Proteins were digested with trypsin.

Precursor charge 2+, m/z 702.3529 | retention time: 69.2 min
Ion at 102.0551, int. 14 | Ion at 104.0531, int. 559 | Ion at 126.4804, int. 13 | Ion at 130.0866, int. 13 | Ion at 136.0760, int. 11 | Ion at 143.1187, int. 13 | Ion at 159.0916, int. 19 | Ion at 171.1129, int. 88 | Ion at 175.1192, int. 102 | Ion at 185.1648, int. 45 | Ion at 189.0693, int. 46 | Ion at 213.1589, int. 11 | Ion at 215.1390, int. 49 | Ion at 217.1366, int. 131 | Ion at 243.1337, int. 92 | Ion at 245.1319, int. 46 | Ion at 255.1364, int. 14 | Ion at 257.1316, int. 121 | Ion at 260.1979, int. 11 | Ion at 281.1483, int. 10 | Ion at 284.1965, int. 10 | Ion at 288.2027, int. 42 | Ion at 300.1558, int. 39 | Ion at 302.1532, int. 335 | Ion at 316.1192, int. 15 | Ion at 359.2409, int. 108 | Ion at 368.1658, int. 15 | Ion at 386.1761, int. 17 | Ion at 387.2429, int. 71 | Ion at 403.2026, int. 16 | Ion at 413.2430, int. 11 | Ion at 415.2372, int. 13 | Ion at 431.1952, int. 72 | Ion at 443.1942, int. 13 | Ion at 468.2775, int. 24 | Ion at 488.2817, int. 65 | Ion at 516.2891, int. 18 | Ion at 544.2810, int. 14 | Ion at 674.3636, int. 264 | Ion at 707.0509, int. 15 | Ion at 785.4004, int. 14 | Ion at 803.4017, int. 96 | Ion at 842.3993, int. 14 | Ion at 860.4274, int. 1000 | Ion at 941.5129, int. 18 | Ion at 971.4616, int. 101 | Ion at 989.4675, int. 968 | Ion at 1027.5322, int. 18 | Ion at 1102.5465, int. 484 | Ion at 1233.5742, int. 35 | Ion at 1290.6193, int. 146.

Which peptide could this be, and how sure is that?
LGMLEGEWEALR (confidence 99%)

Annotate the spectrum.
102.06 → immonium E
104.05 → immonium M
143.12 → a2
159.09 → immonium W
171.11 → b2
175.12 → y1
189.07 → internal-GM
215.14 → internal-LE-CO
217.14 → internal-ML-CO
243.13 → internal-LE
245.13 → internal-ML
288.20 → y2
300.16 → internal-LEG
302.15 → b3
359.24 → y3
387.24 → a4
415.24 → b4
431.20 → internal-GMLE
488.28 → y4
544.28 → b5
674.36 → y5
785.40 → y6-H2O
803.40 → y6
860.43 → y7
971.46 → y8-H2O
989.47 → y8
1102.55 → y9
1290.62 → y11